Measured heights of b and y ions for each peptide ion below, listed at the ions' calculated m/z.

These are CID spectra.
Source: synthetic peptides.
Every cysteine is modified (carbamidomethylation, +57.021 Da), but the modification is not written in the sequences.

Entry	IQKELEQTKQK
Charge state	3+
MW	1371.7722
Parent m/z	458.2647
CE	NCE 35
MZ,norm. int.,label
1003.542,2,y8
741.414,3,b6
632.373,7,y5
630.351,32,y10++
613.841,18,b10++
612.372,7,b5
566.322,100,y9++
549.811,5,b9++
504.314,8,y4
502.275,19,y8++
499.287,4,b4
437.753,17,y7++
435.240,3,b7++
403.266,4,y3
381.211,5,y6++
371.211,3,b6++
370.245,1,b3
316.690,3,y5++
275.171,2,y2
242.150,17,b2
147.113,3,y1
END

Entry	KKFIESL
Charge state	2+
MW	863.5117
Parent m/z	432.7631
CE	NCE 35
MZ,norm. int.,label
736.424,42,y6
733.424,37,b6
646.392,85,b5
608.329,16,y5
517.350,33,b4
461.261,4,y4
404.266,14,b3
368.716,3,y6++
367.216,35,b6++
348.177,14,y3
323.700,4,b5++
259.178,1,b4++
257.197,13,b2
219.134,100,y2
132.102,24,y1
END

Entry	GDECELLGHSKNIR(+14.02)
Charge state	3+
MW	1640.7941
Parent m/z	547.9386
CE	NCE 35
MZ,norm. int.,label
1011.420,2,b9
874.361,1,b8
817.340,6,b7
735.380,32,y12++
727.341,1,b13++
704.256,5,b6
670.859,100,y11++
631.389,6,y5
613.777,1,b11++
591.172,65,b5
526.322,52,y9++
506.214,2,b9++
469.780,43,y8++
462.129,4,b4
416.262,13,y3
413.238,43,y7++
384.727,9,y6++
316.198,5,y5++
302.219,5,y2
189.135,2,y1
173.056,6,b2
END

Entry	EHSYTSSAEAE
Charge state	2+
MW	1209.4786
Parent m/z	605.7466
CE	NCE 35
MZ,norm. int.,label
1063.433,61,b10
992.396,88,b9
944.384,2,y9
863.353,25,b8
792.316,10,b7
705.284,11,b6
694.289,6,y7
618.252,10,b5
593.241,7,y6
541.225,6,y10++
532.220,100,b10++
517.204,4,b4
506.209,11,y5
496.701,38,b9++
432.180,4,b8++
419.177,6,y4
348.140,8,y3
267.109,1,b2
219.098,26,y2
END

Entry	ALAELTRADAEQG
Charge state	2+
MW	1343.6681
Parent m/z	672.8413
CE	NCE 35
MZ,norm. int.,label
1160.554,4,y11
1141.585,61,b11
1089.517,4,y10
1012.542,63,b10
960.474,8,y9
941.505,48,b9
847.390,16,y8
826.478,24,b8
755.441,35,b7
746.343,12,y7
637.323,2,y12++
635.325,100,b12++
599.340,10,b6
590.242,16,y6
580.781,13,y11++
571.296,46,b11++
519.205,8,y5
506.775,6,b10++
498.292,11,b5
480.741,2,y9++
471.256,2,b9++
404.178,11,y4
385.208,5,b4
333.140,9,y3
256.166,2,b3
204.098,6,y2
END